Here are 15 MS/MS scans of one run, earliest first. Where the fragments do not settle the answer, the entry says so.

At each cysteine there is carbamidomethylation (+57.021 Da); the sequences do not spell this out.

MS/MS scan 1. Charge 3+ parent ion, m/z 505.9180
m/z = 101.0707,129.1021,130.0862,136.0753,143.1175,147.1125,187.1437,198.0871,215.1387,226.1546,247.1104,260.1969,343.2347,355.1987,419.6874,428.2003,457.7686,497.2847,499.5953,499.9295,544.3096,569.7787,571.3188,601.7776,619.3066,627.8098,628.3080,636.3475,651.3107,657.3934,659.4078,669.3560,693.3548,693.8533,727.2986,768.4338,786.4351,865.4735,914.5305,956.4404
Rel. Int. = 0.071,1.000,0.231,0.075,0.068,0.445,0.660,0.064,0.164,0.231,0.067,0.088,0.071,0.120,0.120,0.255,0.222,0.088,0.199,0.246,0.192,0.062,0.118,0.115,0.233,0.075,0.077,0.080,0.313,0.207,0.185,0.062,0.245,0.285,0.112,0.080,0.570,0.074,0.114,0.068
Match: TIVM[Oxidation]VTHNEEQAK
Posterior probability: 0.90
Precursor error: -5.1 ppm
Order not shown by the fragments: T1-I2, M4-V5, H7-A12
Assigned peaks: imm. Q 101.0707 | y1-H2O 129.1021 | y1-NH3 130.0862 | y1 147.1125 | a2 187.1437 | b2 215.1387 | y7-NH3^2 419.6874 | y7^2 428.2003 | y10-CH4SO^2 569.7787 | y10^2 601.7776 | y11-CH4SO^2 619.3066 | y11^2 651.3107 | y8 956.4404

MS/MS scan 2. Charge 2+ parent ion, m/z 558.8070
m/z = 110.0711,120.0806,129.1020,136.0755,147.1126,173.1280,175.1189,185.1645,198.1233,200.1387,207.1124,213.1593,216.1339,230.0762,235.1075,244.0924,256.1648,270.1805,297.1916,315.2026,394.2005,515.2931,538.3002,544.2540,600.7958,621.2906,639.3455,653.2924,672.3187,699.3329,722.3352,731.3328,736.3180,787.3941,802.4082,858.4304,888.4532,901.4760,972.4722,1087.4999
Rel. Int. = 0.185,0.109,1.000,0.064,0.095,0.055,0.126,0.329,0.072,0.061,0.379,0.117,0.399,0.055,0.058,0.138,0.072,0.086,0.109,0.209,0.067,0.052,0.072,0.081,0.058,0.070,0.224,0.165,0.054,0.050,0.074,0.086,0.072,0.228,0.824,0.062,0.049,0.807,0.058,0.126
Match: SKVYTYSLR
Posterior probability: 0.99
Precursor error: +1.7 ppm
Order not shown by the fragments: Y6-L8
Assigned peaks: imm. Y 136.0755 | y1 175.1189 | b2-H2O 198.1233 | b2 216.1339 | b3-H2O 297.1916 | b3 315.2026 | y8^2 515.2931 | y4 538.3002 | y5 639.3455 | y6 802.4082 | y7 901.4760

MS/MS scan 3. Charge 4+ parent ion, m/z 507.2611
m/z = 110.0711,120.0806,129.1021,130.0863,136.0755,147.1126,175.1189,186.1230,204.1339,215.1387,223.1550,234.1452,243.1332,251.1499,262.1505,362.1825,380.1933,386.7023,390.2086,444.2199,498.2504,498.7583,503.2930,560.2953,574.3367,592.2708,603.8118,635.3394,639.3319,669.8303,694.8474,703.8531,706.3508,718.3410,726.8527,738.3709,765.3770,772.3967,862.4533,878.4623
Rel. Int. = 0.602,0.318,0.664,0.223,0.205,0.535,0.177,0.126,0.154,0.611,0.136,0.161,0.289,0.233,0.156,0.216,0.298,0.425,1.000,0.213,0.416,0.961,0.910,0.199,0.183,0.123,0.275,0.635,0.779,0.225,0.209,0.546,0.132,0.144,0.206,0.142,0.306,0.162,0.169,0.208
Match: KTESKDTISFSNNAIQSR
Posterior probability: 0.90
Precursor error: +1.3 ppm
From protein: XRE family transcriptional regulator (DWX27_16470, A0A3E4L2K6)
Residues: 79-96
Order not shown by the fragments: K1-N12
Assigned peaks: imm. F 120.0806 | y1 175.1189 | y2 262.1505 | y3 390.2086 | y4 503.2930 | y5 574.3367 | b12^2 669.8303 | b13-NH3^2 718.3410 | b13^2 726.8527
Probable co-eluting peptide: ELHPDYLK [z=2] - y1 147.1126 | b2 243.1332 | b3 380.1933 | b5 592.2708 | y5 635.3394 | y6 772.3967

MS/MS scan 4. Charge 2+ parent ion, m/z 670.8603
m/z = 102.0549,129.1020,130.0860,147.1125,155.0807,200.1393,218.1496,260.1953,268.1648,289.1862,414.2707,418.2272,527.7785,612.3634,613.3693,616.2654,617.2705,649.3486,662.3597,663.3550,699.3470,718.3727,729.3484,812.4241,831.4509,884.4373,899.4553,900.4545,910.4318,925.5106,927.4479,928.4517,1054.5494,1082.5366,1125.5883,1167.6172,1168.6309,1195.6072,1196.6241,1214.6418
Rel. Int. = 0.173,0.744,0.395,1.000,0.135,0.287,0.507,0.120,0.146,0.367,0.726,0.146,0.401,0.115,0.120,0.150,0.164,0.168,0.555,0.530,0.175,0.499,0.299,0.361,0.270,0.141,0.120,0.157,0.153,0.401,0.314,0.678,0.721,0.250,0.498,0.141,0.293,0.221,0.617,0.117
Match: NRSEELPTPGLK
Posterior probability: 0.90
Precursor error: -2.6 ppm
Order not shown by the fragments: N1-E5, P7-T8, P9-G10
Assigned peaks: imm. E 102.0549 | y1-H2O 129.1020 | y1-NH3 130.0860 | y1 147.1125 | y2 260.1953 | int. PGL 268.1648 | y4 414.2707 | y6 612.3634 | b5 616.2654 | b6 729.3484 | a8 899.4553 | b8 927.4479

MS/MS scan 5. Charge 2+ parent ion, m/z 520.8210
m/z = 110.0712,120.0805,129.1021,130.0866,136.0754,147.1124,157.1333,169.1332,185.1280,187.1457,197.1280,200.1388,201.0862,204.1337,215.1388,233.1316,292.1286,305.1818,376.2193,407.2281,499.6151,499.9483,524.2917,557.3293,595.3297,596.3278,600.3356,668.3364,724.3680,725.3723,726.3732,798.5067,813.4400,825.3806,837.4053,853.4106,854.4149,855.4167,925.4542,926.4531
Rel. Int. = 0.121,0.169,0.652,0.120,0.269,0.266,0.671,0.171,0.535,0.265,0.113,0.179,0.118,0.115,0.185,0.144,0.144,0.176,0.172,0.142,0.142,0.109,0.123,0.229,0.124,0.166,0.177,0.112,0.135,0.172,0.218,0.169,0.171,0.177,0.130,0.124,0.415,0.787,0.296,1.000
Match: IEKLPVVDK
Posterior probability: 0.90
Precursor error: -0.3 ppm
From protein: Inosine-5'-monophosphate dehydrogenase (guaB, A0A139LT80)
Residues: 183-191
Order not shown by the fragments: I1-E2, K3-L4, P5-D8
Assigned peaks: y1-H2O 129.1021 | y1-NH3 130.0866 | y1 147.1124 | a2 215.1388 | y5 557.3293 | y7 798.5067

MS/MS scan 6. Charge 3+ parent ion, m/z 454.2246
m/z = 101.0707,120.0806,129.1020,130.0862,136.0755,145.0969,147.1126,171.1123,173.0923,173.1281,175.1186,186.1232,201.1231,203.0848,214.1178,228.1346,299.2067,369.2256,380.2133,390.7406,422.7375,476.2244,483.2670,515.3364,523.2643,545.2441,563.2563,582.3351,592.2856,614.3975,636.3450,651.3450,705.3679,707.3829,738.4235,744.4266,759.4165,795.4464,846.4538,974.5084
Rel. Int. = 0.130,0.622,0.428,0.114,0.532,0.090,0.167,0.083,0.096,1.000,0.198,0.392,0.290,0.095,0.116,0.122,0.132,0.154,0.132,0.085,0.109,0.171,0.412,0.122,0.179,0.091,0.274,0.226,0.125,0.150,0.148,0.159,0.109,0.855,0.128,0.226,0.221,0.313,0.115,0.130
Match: RDFGSFDNFKK
Posterior probability: 0.90
Precursor error: -3.8 ppm
Order not shown by the fragments: R1-G4, D7-K10
Assigned peaks: imm. F 120.0806 | y1-H2O 129.1020 | y1-NH3 130.0862 | y1 147.1126 | b4 476.2244 | b5-H2O 545.2441 | b5 563.2563 | y5 651.3450
Probable co-eluting peptide: LGGVVPNPR [z=2] - b2 171.1123 | y1 175.1186 | b3 228.1346 | y4 483.2670 | y5 582.3351 | y7 738.4235 | y8 795.4464

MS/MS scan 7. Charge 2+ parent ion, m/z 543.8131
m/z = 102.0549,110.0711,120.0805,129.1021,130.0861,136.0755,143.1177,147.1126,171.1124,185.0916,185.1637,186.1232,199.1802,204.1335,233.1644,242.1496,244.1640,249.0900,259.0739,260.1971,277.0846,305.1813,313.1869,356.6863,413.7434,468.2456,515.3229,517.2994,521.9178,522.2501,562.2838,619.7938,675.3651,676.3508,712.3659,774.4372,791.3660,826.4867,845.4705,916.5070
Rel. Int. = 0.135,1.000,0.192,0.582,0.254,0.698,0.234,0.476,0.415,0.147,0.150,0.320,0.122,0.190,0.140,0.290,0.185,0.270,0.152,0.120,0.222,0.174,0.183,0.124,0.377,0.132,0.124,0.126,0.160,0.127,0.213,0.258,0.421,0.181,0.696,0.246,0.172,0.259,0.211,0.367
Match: VAAAVLADGTAK
Posterior probability: 0.99
Precursor error: +3.3 ppm
Order not shown by the fragments: V1-A2, A7-A11
Assigned peaks: y1-H2O 129.1021 | y1-NH3 130.0861 | a2 143.1177 | y1 147.1126 | b2 171.1124 | b3 242.1496 | b4 313.1869 | y6 562.2838 | y7 675.3651 | y8 774.4372 | y9 845.4705 | y10 916.5070

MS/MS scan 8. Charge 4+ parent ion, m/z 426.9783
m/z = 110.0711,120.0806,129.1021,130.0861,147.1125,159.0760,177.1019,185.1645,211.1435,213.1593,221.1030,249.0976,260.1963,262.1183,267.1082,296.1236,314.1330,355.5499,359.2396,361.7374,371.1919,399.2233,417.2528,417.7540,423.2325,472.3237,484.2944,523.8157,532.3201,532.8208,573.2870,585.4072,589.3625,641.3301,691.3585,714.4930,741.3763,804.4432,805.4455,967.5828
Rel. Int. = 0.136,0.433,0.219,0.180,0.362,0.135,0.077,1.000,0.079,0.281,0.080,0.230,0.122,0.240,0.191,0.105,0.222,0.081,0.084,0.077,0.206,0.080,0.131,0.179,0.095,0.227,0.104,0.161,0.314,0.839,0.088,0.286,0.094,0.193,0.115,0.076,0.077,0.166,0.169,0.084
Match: DADGREILDVFAQKK
Posterior probability: 0.60
Assigned peaks: imm. F 120.0806 | y1-H2O 129.1021 | y1-NH3 130.0861 | y1 147.1125 | a2 159.0760

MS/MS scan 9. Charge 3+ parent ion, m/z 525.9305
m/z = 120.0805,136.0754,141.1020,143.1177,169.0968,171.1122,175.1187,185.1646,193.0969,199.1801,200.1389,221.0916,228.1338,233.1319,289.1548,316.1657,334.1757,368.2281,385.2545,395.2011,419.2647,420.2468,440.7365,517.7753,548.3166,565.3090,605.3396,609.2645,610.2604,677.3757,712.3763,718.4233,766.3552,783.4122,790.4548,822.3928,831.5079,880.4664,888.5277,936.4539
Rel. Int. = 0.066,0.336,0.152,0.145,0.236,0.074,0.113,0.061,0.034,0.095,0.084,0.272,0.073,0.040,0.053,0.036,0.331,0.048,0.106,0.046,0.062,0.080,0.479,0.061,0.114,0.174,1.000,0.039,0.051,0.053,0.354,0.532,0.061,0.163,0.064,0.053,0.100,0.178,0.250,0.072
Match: NLTCIFVDHGMLR
Posterior probability: 0.60
Assigned peaks: imm. F 120.0805 | y1 175.1187 | a2 200.1389 | b2 228.1338
Probable co-eluting peptide: YGLIGYPLR [z=2] - b2 221.0916 | b3 334.1757 | y3 385.2545 | y4 548.3166 | y5 605.3396 | y6 718.4233 | y7 831.5079 | y8 888.5277

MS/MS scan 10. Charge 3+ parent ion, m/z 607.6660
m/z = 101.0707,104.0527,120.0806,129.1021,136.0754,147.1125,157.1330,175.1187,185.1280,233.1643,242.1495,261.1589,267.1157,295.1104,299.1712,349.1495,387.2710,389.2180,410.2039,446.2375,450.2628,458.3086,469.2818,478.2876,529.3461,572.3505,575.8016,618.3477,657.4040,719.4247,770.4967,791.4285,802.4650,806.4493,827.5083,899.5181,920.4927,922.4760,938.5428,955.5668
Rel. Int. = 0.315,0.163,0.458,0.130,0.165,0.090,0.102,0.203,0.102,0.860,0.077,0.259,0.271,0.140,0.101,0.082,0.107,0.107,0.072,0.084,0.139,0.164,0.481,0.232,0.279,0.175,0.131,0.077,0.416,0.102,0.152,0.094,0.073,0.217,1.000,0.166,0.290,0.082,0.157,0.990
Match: EGVKLTYMPAITEAVAK
Posterior probability: 0.90
Precursor error: +0.4 ppm
Order not shown by the fragments: E1-Y7, A10-I11, T12-A16
Assigned peaks: imm. M 104.0527 | y1-H2O 129.1021 | imm. Y 136.0754 | y1 147.1125 | y9^2 450.2628 | y6 618.3477 | b7 791.4285 | y8 802.4650 | y9 899.5181 | b8 922.4760
Probable co-eluting peptide: FIQGLQAALVR [z=2] - y1 175.1187 | b2 261.1589 | y3 387.2710 | b3 389.2180 | b4 446.2375 | y4 458.3086 | y5 529.3461 | y6 657.4040 | y8 827.5083 | y9 955.5668

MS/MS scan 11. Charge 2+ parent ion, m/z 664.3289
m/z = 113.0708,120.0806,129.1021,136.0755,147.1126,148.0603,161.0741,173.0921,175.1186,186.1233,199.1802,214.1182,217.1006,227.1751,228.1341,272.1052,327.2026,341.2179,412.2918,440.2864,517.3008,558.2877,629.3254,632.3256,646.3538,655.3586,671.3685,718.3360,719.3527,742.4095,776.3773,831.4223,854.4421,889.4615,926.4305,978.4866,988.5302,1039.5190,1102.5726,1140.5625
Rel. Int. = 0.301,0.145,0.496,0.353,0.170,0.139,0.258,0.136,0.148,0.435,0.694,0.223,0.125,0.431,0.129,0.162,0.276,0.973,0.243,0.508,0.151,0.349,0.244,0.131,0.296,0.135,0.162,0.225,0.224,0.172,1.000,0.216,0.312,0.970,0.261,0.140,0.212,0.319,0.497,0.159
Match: VSYFILDEADR
Posterior probability: 0.90
Precursor error: -1.8 ppm
Order not shown by the fragments: V1-Y3, L6-D10
Assigned peaks: imm. F 120.0806 | imm. Y 136.0755 | y1 175.1186 | y6 718.3360 | y7 831.4223 | y8 978.4866
Probable co-eluting peptide: IINVLGSDGKLAE [z=2] - y1 148.0603 | b2 227.1751 | b3 341.2179 | b4 440.2864 | y5 517.3008 | y6 632.3256 | y7 719.3527 | y8 776.3773 | y9 889.4615 | y10 988.5302 | y11 1102.5726

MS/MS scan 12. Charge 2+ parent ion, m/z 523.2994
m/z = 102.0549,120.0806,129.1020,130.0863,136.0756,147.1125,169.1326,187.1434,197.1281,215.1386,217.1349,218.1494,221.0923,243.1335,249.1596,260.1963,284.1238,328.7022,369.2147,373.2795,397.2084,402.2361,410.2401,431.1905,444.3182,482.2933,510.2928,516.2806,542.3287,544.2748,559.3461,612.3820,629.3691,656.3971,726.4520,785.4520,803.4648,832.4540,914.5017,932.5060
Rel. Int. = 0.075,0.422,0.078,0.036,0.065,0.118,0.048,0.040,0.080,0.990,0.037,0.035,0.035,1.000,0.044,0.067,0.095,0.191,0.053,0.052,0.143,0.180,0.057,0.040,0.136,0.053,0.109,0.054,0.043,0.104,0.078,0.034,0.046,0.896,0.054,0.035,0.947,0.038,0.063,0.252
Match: LEFPDALLK
Posterior probability: 0.99
Precursor error: -1.2 ppm
Order not shown by the fragments: none
Assigned peaks: imm. E 102.0549 | imm. F 120.0806 | y1-H2O 129.1020 | y1-NH3 130.0863 | y1 147.1125 | a2 215.1386 | b2 243.1335 | y2 260.1963 | int. PDA 284.1238 | y6^2 328.7022 | y3 373.2795 | int. PDAL 397.2084 | y7^2 402.2361 | int. FPDA 431.1905 | y4 444.3182 | int. PDALL 510.2928 | y5 559.3461 | y6 656.3971 | y7-H2O 785.4520 | y7 803.4648 | y8-H2O 914.5017 | y8 932.5060

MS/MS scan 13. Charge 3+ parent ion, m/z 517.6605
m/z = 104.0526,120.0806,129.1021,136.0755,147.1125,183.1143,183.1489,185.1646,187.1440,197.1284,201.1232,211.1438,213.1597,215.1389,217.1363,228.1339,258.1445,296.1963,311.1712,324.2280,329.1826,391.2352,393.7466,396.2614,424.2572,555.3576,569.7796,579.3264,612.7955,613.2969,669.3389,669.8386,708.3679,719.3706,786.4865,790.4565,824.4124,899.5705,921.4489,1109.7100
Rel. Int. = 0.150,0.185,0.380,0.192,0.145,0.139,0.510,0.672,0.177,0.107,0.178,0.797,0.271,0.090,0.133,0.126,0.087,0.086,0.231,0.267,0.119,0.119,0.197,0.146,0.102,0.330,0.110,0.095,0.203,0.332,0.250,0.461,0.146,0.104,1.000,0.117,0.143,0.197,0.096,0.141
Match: AGVTIPIIPGIKPFK
Posterior probability: 0.99
Precursor error: +0.1 ppm
From protein: Methylenetetrahydrofolate reductase (metF, A0A414L696)
Residues: 228-242
Order not shown by the fragments: A1-V3, P6-I7, P9-K12, P13-F14
Assigned peaks: imm. F 120.0806 | y1-H2O 129.1021 | y1 147.1125 | b3 228.1339 | int. GVT 258.1445 | b4-H2O 311.1712 | int. IPI 324.2280 | b4 329.1826 | y3 391.2352 | y7^2 393.7466 | int. PGIK 396.2614 | b5-H2O 424.2572 | y10^2 555.3576 | y7 786.4865 | y8 899.5705 | y10 1109.7100

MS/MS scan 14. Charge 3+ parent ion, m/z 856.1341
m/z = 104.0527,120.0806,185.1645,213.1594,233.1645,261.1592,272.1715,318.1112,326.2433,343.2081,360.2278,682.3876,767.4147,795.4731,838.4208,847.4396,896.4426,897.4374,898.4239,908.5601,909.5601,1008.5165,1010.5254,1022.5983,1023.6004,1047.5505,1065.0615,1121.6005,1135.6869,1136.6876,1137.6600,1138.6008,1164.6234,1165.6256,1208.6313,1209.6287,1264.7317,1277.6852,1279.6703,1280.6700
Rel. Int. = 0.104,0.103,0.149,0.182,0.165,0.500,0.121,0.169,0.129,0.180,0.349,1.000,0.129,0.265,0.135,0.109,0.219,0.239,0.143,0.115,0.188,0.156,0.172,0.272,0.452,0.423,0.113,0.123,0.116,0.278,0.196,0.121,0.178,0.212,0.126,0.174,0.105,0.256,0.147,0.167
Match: LFVLPNETIVYPGHGAPTTIGIEK
Posterior probability: 0.60
Assigned peaks: imm. F 120.0806 | a2 233.1645 | b2 261.1592 | b3 360.2278 | y20^2 1047.5505 | y13 1277.6852
Probable co-eluting peptide: EAMNQLNLIPEIAPR [z=2] - y2 272.1715 | y3 343.2081 | y6 682.3876 | y7 795.4731 | y8 908.5601 | y9 1022.5983 | y10 1135.6869

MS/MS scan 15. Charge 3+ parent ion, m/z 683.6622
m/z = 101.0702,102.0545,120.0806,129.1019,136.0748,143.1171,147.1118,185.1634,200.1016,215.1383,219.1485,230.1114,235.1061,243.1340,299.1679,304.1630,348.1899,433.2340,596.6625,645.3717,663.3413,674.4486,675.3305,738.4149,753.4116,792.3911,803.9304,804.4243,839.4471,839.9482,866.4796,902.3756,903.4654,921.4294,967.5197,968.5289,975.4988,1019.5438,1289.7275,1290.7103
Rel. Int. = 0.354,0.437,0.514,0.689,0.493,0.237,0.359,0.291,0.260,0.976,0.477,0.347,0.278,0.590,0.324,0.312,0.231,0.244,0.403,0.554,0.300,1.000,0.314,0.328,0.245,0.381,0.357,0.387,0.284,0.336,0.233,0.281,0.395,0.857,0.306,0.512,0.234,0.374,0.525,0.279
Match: EGTVVDADDLIEEMVNTAK
Posterior probability: 0.90
Precursor error: +1.4 ppm
From protein: Arginine--tRNA ligase (argS, A0A6N2UXY6)
Residues: 408-426
Order not shown by the fragments: E1-D9, M14-V15, N16-A18
Assigned peaks: a1 102.0545 | y1-H2O 129.1019 | y1 147.1118 | y4 433.2340 | y6 663.3413 | y7 792.3911 | b9 902.3756 | y8 921.4294

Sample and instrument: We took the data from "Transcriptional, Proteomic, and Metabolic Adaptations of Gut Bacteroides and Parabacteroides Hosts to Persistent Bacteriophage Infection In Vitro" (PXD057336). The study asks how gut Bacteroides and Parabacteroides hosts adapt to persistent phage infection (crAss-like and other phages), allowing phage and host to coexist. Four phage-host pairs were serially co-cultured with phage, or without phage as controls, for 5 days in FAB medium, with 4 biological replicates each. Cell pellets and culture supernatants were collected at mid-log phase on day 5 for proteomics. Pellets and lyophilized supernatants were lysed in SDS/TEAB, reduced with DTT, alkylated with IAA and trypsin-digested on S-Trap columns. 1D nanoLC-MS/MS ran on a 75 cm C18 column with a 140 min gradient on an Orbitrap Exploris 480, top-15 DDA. Protein cleavage by trypsin. Instrument: Orbitrap Exploris 480 (fragmentation by HCD).